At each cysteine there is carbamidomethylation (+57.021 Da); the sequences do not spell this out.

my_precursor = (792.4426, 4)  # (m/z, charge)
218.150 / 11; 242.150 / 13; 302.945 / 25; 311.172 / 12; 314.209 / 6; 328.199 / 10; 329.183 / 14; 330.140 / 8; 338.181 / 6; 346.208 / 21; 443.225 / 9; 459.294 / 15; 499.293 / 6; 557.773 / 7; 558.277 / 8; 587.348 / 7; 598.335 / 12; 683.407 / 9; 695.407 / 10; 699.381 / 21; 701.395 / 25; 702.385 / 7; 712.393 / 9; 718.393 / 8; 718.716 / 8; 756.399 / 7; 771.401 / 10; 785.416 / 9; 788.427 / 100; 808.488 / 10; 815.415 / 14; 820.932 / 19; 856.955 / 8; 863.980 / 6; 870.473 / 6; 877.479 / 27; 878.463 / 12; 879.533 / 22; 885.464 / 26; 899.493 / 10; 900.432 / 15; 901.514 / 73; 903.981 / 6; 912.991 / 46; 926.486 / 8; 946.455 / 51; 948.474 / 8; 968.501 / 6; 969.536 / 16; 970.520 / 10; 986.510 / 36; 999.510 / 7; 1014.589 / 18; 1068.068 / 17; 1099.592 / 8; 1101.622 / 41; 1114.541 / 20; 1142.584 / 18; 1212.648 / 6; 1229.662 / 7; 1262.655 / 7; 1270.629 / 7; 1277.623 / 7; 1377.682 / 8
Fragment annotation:
y2	218.150
y3	346.208
y4	459.294
y5	587.348
y6	701.395
y7	788.427
y8	901.514
y9	1014.589
y10	1101.622
y17++	899.493
b3	314.209
b5	558.277
b7	815.415
b8	946.455
b10	1142.584
b14++	785.416
b15++	820.932
b16++	877.479
b17++	912.991
b18++	969.536
b20+++	718.393
y3-H2O	328.199
y3-NH3	329.183
y7-NH3	771.401
y9-NH3++	499.293
y11-NH3	1212.648
b17-H2O++	903.981
b20-H2O++	1068.068
int(LQ)	242.150
int(SNQ)	330.140
int(ISNQ)	443.225
Plausible peptides:
1. SLIEDKEMPVKVEAALALQSLISNQIQAK 0.99
Chemical formula: C139H240N36O45S; Calculated monoisotopic mass: 3165.7319 Da; Matched intensity: 63%; Protein's organism: Homo sapiens; Precursor neutral mass: 3165.741 Da; Stretches of unproven order: S1-I3, E4-D5, K6-E7, P9-V10, K11-V12, E13-A14, A28-K29

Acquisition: Source organism: Homo sapiens. Sample details: strain: HEK293; material: cells; extract: FLAG immunoprecipitation. Digestion enzyme: trypsin. Tandem mass spectra were obtained on Q Exactive HF by means of HCD fragmentation.